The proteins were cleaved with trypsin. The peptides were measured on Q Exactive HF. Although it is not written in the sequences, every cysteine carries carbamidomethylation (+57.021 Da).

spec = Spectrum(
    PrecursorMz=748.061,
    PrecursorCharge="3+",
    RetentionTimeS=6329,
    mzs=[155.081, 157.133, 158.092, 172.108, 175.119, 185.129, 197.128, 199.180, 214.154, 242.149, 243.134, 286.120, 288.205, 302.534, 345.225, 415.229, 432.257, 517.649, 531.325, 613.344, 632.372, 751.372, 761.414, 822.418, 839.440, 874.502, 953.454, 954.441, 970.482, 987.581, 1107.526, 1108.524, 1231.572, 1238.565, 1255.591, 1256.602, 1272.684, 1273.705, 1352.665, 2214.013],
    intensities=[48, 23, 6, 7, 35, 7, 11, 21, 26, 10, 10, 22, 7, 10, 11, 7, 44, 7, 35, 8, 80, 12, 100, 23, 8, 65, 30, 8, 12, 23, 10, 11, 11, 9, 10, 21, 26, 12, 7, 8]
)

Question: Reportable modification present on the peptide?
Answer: No reportable modification.

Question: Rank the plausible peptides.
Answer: QLLFEHAMPGMLLETVSGIR
Assignment confidence: 99%

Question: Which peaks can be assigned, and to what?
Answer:
m/z 761.41: y7
m/z 632.37: y6
m/z 874.50: y8
m/z 155.08: int(PG)
m/z 432.26: y4
m/z 531.33: y5
m/z 175.12: y1
m/z 953.45: b8-NH3
m/z 214.15: a2
m/z 822.42: b7-NH3
m/z 987.58: y9
m/z 286.12: int(MPG)
m/z 751.37: b6-NH3
m/z 970.48: b8
m/z 345.23: y3
m/z 1108.52: b10-NH3 isotope
m/z 1255.59: b11
m/z 243.13: int(LE)
m/z 1107.53: b10-NH3
m/z 242.15: b2
m/z 1238.57: b11-NH3
m/z 839.44: b7
m/z 288.21: y2
m/z 415.23: y4-NH3
m/z 158.09: y1-NH3

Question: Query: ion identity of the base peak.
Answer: The ion y7 gives the peak at m/z 761.414; it corresponds to the last 7 residues (ETVSGIR), charge 1+.

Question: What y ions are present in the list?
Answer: y1, y2, y3, y4, y5, y6, y7, y8 and y9.